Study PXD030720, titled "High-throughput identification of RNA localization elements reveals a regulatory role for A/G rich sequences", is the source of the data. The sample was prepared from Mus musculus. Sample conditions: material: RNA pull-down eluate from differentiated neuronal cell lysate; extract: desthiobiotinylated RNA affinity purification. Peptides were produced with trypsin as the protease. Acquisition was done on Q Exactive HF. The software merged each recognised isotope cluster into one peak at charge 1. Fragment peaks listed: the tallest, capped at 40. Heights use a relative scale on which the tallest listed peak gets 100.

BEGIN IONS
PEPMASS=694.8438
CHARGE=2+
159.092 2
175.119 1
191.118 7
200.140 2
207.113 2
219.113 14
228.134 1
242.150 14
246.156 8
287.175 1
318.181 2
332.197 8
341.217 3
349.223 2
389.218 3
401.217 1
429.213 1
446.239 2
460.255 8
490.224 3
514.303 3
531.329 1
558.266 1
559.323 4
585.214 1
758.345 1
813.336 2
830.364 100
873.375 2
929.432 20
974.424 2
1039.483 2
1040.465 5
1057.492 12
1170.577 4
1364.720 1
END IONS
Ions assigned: y1 = 175.12 | a2 = 191.12 | internal-QV-28 = 200.14 | b2 = 219.11 | internal-QV = 228.13 | internal-IQ = 242.15 | y2 = 246.16 | b3 = 332.20 | internal-IQV = 341.22 | internal-FIQ = 389.22 | b4 = 460.26 | y4 = 490.22 | a5 = 531.33 | b5 = 559.32 | internal-PQDED = 585.21 | y7-17 = 813.34 | y7 = 830.36 | y8 = 929.43 | y9-18 = 1039.48 | y9-17 = 1040.47 | y9 = 1057.49 | y10 = 1170.58
Possible identities: {"AFIQVPQDEDAR": "99%"}
Modified residues: none
Monoisotopic mass: 1387.6732 Da
Precursor mass error: -0.1 ppm
Share of listed intensity explained: 90%
Backbone bonds with an ion: 7 of 11
Specificity: one end was not made by the enzyme
Order taken from the database: A1-F2, P6-D8, E9-D10